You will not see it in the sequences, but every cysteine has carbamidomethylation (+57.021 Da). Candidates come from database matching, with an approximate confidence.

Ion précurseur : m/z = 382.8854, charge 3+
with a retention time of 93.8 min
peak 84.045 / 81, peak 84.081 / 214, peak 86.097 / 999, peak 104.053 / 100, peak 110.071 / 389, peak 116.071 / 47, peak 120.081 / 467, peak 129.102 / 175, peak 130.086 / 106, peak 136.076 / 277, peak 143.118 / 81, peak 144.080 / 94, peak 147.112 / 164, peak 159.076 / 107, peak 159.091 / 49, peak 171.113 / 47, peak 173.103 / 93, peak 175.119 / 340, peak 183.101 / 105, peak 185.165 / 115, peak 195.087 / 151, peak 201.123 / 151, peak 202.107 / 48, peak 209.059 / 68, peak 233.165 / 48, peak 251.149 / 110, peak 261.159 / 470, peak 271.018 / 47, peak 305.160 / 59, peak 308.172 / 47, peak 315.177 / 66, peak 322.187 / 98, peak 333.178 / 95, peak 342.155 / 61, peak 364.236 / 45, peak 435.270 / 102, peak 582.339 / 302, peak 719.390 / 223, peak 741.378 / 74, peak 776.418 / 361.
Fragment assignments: 86.097 immonium L/I; 110.071 immonium H; 120.081 immonium F; 143.118 AV-CO internal; 159.076 b(2); 171.113 AV internal; 175.119 y(1); 195.087 GH internal; 233.165 FL-CO internal; 261.159 FL internal; 305.160 y(2)-NH3; 308.172 IGH internal; 322.187 y(2); 342.155 GHF internal; 435.270 y(3); 582.339 y(4); 719.390 y(5); 776.418 y(6)
Sequence: SAVIGHFLFR 99%
Mods: none | Molecular formula: C55H83N15O12 | Mass error: -0.2 ppm | Intensity explained: 65% | Cleavages seen: 7 of 9 | Protein match: Golgi apparatus membrane protein TVP23 homolog (A0A3Q0KGA1) | Measured neutral mass: 1145.634 Da | Order not fixed by the main ion series: S1-A2, V3-I4

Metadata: Sample organism: Schistosoma mansoni. The enzyme used for digestion was trypsin.